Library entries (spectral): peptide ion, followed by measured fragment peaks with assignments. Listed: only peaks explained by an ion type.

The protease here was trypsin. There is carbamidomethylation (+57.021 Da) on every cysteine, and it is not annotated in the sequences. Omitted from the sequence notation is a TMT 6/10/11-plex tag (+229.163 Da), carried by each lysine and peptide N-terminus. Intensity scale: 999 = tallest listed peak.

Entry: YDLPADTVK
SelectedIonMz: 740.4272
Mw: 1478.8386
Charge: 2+
peakList:
  230.170: 622  # tag ion
  284.124: 77  # int PAD
  365.239: 211  # a1
  376.279: 74  # y1
  393.226: 73  # b1
  475.341: 153  # y2
  508.258: 999  # b2
  576.390: 251  # y3
  593.345: 238  # a3
  621.343: 877  # b3
  691.413: 108  # y4
  731.422: 92  # parent-H2O++
  744.436: 106  # y5-H2O
  789.430: 103  # b5
  859.505: 792  # y6
  904.456: 397  # b6
  972.588: 268  # y7
  1005.496: 78  # b7
Assignment confidence: confident, 99%

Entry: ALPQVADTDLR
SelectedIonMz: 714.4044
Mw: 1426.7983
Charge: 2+
peakList:
  158.091: 252  # y1-NH3
  175.117: 484  # y1
  230.170: 999  # tag ion
  273.213: 96  # a1
  288.200: 436  # y2
  301.204: 275  # b1
  414.291: 405  # b2
  504.275: 209  # y4
  511.250: 85  # int PQVAD
  639.402: 390  # b4
  705.884: 69  # parent-NH3++
  738.468: 108  # b5
  924.530: 68  # b7
  1014.511: 364  # y9
  1127.600: 135  # y10
  1140.599: 275  # b9
Assignment confidence: confident, 99%

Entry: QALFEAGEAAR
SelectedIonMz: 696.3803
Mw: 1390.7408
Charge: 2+
peakList:
  120.079: 311  # F immonium
  158.092: 448  # y1-NH3
  175.119: 999  # y1
  185.127: 100  # int AL
  187.072: 58  # int GE
  230.169: 682  # tag ion
  258.106: 145  # int EAG
  317.190: 46  # y3
  358.224: 105  # b1
  429.262: 87  # b2
  503.250: 49  # y5
  542.346: 143  # b3
  574.292: 145  # y6
  689.416: 134  # b4
  818.461: 301  # b5
  850.401: 80  # y8
  889.485: 55  # b6
  946.513: 62  # b7
  963.476: 97  # y9
  1034.519: 183  # y10
Assignment confidence: confident, 99%